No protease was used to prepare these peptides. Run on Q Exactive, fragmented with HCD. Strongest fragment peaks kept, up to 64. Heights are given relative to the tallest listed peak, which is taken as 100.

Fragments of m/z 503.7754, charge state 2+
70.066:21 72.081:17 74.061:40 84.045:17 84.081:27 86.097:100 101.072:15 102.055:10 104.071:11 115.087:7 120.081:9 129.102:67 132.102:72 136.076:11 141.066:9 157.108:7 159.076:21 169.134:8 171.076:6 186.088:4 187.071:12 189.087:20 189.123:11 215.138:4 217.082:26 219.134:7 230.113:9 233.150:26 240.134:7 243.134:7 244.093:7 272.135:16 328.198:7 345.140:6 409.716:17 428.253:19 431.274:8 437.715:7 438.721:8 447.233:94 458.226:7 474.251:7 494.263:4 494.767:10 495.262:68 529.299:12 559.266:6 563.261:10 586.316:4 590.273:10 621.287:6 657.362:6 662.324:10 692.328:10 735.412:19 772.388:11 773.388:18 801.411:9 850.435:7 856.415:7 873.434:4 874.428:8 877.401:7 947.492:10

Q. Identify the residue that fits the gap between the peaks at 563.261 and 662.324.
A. Spacing 99.063 -> valine (V), residue mass 99.068.

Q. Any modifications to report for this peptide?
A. Modifications to report: none.

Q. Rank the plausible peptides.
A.
1. RDYQVRGL, probability 99%

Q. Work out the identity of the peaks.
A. y1 (132.102); y2 (189.123); y6 (735.412); y7 (850.435); b2 (272.135); b4 (563.261); b5 (662.324); b6 2+ (409.716); y3-NH3 (328.198); precursor-H2O 2+ (494.767); precursor-NH3 2+ (495.262); immonium V (72.081); immonium Q-NH3 (84.045); immonium L/I (86.097); immonium Q (101.072); immonium Y (136.076)

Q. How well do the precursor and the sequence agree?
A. The mass error is +0.7 ppm, as the calculated m/z is 503.7751.

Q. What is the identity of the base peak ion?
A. For m/z 86.097, the assignment is immonium L/I: the immonium ion of leucine or isoleucine.